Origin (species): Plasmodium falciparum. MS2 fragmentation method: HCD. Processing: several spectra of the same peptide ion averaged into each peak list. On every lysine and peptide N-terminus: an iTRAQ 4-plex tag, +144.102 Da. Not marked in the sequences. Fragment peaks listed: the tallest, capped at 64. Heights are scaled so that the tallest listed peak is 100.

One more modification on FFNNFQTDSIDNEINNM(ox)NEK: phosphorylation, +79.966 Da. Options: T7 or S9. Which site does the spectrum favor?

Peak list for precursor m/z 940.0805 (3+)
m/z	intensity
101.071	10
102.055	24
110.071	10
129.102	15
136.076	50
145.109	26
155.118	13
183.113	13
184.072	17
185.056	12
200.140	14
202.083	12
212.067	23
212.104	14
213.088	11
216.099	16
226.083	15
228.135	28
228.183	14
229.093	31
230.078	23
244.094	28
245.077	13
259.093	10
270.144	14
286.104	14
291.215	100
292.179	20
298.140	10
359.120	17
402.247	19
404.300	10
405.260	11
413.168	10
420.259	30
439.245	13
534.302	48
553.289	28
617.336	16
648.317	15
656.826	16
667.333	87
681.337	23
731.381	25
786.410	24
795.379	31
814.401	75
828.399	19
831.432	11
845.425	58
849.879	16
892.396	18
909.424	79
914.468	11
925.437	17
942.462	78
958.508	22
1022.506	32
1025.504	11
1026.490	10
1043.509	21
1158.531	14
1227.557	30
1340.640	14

The ions b(7) at 1043.509 and b(8) at 1158.531 fit S9 and not T7. FFNNFQTDS(ph)IDNEINNM(ox)NEK, with S9 as the site.

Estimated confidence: 0.99
Explained peaks: 291.215 -> y(1), 420.259 -> y(2), 534.302 -> y(3), 681.337 -> y(4), 795.379 -> y(5), 909.424 -> y(6), 1022.506 -> y(7), 292.179 -> b(1), 439.245 -> b(2), 553.289 -> b(3), 667.333 -> b(4), 814.401 -> b(5), 942.462 -> b(6), 1043.509 -> b(7), 1158.531 -> b(8), 402.247 -> y(2)-18, 617.336 -> y(4)-64, 731.381 -> y(5)-64, 845.425 -> y(6)-64, 892.396 -> y(6)-17, 958.508 -> y(7)-64, 925.437 -> b(6)-17, 1025.504 -> b(7)-18, 1026.490 -> b(7)-17, 1227.557 -> b(9)-98, 1340.640 -> b(10)-98, 786.410 -> a(5), 914.468 -> a(6), 200.140 -> internal-IN-28, 202.083 -> internal-DN-28, 216.099 -> internal-NE-28, 226.083 -> internal-NE-18, 228.135 -> internal-IN, 229.093 -> internal-NN, 230.078 -> internal-DN, 244.094 -> internal-NE, 359.120 -> internal-DNE, 101.071 -> imm Q, 102.055 -> imm E, 145.109 -> tag ion